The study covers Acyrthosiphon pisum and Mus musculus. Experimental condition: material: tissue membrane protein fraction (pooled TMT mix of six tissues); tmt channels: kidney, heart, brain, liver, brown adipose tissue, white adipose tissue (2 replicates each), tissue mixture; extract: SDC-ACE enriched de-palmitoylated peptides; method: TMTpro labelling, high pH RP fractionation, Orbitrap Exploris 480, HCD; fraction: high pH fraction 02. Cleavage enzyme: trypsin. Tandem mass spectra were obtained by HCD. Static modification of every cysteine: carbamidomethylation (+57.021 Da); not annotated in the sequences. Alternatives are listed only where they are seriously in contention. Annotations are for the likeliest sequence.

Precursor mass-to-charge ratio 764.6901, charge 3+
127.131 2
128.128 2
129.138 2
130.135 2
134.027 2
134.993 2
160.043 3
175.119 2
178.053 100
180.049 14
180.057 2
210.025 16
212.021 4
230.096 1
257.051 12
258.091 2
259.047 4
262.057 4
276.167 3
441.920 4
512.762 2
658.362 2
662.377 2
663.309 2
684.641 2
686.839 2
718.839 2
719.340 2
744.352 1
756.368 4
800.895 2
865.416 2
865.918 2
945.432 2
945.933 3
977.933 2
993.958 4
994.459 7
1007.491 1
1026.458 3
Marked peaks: 175.119 [y(1)], 276.167 [y(2)], 658.362 [y(5)], 512.762 [y(9)^2], 718.839 [y(12)^2], 756.368 [y(6)-NH3], 1007.491 [y(9)-NH3], 686.839 [y(12)-CH4SO^2], 719.340 [y(12)^2 isotope]
Shortlist:
* GALPCELDQM(+15.99)HPGPDRPETR (confidence 90%)
Modified residues: oxidation on M10
Chemical formula: C94H150N30O33S2
Precursor error: +2.7 ppm
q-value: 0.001
Precursor neutral mass: 2291.048 Da